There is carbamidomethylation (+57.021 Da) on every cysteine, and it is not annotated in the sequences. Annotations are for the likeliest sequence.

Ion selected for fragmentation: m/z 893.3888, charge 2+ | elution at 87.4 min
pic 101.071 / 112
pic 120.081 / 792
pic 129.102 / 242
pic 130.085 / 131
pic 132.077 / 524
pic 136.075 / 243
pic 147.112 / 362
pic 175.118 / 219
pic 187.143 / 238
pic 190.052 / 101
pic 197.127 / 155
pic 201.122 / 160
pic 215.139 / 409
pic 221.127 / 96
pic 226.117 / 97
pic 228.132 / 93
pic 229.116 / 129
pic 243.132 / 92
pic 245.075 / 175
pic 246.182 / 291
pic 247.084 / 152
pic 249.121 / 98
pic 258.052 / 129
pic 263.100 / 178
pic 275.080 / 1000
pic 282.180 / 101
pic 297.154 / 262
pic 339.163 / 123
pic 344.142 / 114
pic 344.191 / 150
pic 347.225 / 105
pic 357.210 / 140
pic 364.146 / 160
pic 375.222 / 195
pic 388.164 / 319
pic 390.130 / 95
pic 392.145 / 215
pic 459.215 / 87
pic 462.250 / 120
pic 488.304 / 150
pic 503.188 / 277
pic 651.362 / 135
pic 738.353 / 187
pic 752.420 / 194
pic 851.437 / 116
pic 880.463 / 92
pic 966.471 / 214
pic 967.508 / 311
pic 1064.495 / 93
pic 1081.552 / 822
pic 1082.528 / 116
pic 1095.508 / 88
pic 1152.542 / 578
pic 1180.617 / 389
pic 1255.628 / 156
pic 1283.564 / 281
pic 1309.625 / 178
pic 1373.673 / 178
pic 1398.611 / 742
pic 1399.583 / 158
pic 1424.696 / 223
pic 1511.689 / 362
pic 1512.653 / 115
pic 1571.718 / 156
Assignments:
147.112,y1 +K
347.225,y3 +SL
462.250,y4 +D
738.353,y6 +FE
851.437,y7 +L
966.471,y8 +D
1095.508,y9 +E
1152.542,y10 +G
1283.564,y11 +M
1398.611,y12 +D
1511.689,y13 +I
275.080,b2 +NC
388.164,b3 +I
503.188,b4 +D
129.102,y1-H2O
130.085,y1-NH3
258.052,b2-NH3
247.084,a2
201.122,SL internal
229.116,ID internal
245.075,ED internal
392.145,FED internal
120.081,imm F
Hits:
1. NCIDMGEDLFEDSLK 99%
Mods: only the fixed ones | Formula: C74H116N18O29S2 | Error: +1.9 ppm | Intensity explained: 47% | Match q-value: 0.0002 | From protein: Elongator complex protein 1 (AXG93_909s1120, A0A176VFX7) | Taxon: Marchantia polymorpha | Observed mass: 1784.763 Da
Likely also present: LTFDEVNSQTYLEVK/2 at m/z 893.45, with b2 215.139, y2 246.182, y3 375.222, y4 488.304, y5 651.362, y8 967.508, y9 1081.552, y10 1180.617

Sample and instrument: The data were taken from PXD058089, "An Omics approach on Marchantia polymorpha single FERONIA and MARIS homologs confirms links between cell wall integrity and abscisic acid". The material is from Marchantia polymorpha. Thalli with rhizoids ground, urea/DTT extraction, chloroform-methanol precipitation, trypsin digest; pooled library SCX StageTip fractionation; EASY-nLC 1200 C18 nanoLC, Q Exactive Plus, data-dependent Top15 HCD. Conditions of this sample: run type: fraction series; material: thallus with rhizoids; pooled conditions: Tak-1, Tak-2, Mpfer-1, Mpmri-1; extract: strong cation exchange fractionation; fraction: SCX fraction 5. The protease here was trypsin. Precursors were fragmented using HCD; instrument: Q Exactive Plus.